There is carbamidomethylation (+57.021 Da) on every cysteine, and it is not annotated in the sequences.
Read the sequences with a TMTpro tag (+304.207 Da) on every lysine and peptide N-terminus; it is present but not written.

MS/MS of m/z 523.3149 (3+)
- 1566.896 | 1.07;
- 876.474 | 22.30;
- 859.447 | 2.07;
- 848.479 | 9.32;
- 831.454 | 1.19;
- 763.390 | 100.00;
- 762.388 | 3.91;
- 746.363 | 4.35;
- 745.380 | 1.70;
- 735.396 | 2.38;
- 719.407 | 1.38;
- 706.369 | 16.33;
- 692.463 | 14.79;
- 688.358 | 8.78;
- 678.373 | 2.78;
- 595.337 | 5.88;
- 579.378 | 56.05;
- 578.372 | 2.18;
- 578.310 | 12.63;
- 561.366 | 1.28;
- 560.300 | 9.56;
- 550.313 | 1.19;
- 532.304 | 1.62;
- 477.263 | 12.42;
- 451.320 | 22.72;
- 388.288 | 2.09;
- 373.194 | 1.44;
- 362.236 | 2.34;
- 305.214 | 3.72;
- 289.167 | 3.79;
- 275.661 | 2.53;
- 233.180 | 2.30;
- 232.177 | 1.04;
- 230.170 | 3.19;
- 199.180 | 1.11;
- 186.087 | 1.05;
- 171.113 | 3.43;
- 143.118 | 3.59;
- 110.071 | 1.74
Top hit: GDTQGLLGAK (prob. 0.99)
Modified residues: only the fixed ones; Theoretical neutral mass: 1566.9227 Da; Bond coverage: 8 of 9; Protein's organism: Rattus norvegicus; Neutral mass: 1566.923 Da
Interpreted peaks: 143.118 internal GL-CO, 171.113 internal GL, 186.087 internal QG, 305.214 cleaved tag, 362.236 b1, 451.320 y1, 477.263 b2, 550.313 a3, 560.300 b3-H2O, 561.366 y3-H2O, 578.310 b3, 579.378 y3, 595.337 y9-NH3²⁺, 678.373 a4, 688.358 b4-H2O, 692.463 y4, 706.369 b4, 735.396 a5, 745.380 b5-H2O, 746.363 b5-NH3, 763.390 b5, 848.479 a6, 859.447 b6-NH3, 876.474 b6

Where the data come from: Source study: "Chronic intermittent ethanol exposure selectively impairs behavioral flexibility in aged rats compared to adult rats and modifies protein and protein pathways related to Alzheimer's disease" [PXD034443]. Derived from Rattus norvegicus. Sample conditions: material: hippocampus; time: aged (70 weeks old at start); tmt mix: ethanol gavage and water gavage rats; fraction: 6. Proteolysis was carried out with trypsin. Instrument of acquisition: Q Exactive HF.